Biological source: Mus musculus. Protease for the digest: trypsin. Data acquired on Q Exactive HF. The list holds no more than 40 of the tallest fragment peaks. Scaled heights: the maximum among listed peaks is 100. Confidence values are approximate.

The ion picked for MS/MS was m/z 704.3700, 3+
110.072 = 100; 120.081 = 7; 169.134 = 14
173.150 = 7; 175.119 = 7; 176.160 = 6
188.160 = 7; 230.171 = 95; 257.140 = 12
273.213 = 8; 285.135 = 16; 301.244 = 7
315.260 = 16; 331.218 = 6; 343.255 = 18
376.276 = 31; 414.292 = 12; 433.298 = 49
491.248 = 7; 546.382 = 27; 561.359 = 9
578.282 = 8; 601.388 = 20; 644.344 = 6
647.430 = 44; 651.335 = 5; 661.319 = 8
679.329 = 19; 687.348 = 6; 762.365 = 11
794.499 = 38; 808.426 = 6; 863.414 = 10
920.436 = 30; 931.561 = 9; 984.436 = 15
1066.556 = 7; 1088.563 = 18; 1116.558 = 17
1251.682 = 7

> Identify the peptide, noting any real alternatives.
(+229.16)-TC(+57.02)STM(+15.99)TGPVHFTIGK(+229.16) (confidence 90%)

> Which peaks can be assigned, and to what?
376.276 y1, 433.298 y2, 546.382 y3, 647.430 y4, 794.499 y5, 931.561 y6, 331.218 b1, 491.248 b2, 578.282 b3, 679.329 b4, 984.436 b7, 661.319 b4-H2O, 762.365 b5-CH4SO, 863.414 b6-CH4SO, 920.436 b7-CH4SO, 1116.558 b9-CH4SO, 651.335 a4, 257.140 HF-CO internal, 285.135 HF internal, 110.072 imm(H), 120.081 imm(F), 230.171 tag ion
Probably co-isolated: (+229.16)-IAFSC(+57.02)PQK(+229.16) (2+), giving 414.292 b2, 561.359 b3, 601.388 y3, 808.426 b5, 1066.556 y7